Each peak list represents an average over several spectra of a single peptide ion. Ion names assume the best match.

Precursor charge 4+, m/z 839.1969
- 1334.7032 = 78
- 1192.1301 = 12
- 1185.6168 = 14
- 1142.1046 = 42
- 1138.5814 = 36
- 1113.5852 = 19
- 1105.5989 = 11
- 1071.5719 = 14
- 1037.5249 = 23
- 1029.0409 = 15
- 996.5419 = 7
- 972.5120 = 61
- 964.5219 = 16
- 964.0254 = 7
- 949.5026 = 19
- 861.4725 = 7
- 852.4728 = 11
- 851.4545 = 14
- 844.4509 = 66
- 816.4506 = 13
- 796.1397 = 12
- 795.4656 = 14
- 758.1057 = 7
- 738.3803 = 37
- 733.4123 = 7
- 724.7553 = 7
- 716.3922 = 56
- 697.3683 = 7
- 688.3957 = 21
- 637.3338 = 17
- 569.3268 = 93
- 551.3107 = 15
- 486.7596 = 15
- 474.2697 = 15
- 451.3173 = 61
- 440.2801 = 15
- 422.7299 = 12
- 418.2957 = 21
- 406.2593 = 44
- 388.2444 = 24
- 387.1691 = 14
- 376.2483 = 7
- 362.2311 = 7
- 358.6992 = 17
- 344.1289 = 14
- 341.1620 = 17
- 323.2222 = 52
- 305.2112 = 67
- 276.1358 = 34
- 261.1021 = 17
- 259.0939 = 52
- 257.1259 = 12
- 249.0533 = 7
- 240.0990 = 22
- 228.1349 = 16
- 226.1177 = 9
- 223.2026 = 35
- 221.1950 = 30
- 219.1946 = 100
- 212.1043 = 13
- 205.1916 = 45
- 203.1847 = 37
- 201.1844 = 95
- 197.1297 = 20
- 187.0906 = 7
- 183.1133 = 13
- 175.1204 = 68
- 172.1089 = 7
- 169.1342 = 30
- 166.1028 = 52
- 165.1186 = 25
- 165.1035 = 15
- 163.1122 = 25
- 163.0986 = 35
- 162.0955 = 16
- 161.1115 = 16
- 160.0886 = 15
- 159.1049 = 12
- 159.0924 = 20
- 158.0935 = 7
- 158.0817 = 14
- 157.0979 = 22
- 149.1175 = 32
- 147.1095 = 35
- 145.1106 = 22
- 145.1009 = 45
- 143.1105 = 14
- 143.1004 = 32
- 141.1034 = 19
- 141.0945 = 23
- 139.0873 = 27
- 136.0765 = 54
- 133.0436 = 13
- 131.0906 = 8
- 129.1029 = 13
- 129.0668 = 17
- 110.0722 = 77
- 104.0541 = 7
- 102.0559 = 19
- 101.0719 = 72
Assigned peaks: 175.1204 (y1 +R); 474.2697 (y4 +GLE); 637.3338 (y5 +Y); 738.3803 (y6 +T); 851.4545 (y7 +I); 1037.5249 (y9 +GE); 1138.5814 (y10 +T); 1334.7032 (y12 +PV); 964.0254 (y14++ +C[+57.0215]K[+304.2054]); 1113.5852 (y17++ +GLE); 1142.1046 (y18++ +G); 406.2593 (b1 +[+304.2054]-T); 569.3268 (b2 +Y); 716.3922 (b3 +F); 844.4509 (b4 +Q); 972.5120 (b5 +Q); 1071.5719 (b6 +V); 1185.6168 (b8 +GG); 158.0935 (y1-NH3); 551.3107 (b2-H2O); 688.3957 (a3); 816.4506 (a4); 228.1349 (GGL internal); 101.0719 (immonium Q); 102.0559 (immonium E); 133.0436 (immonium C(cam)); 136.0765 (immonium Y); 305.2112 (tag ion); 964.5219 (y14++ 13C)
Best hit: [+304.2054]-TYFQQVGGLEC[+57.0215]K[+304.2054]PVTGEITYGLER
Est. probability: 99%
Other contenders: nothing close
Modifications: an iTRAQ 8-plex tag on the N-terminus, carbamidomethylation on C11 and an iTRAQ 8-plex tag on K12; Intensity explained: 38%; Cleavages seen: 17 of 23

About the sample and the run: The material is from Escherichia coli. How were the ions fragmented? By HCD.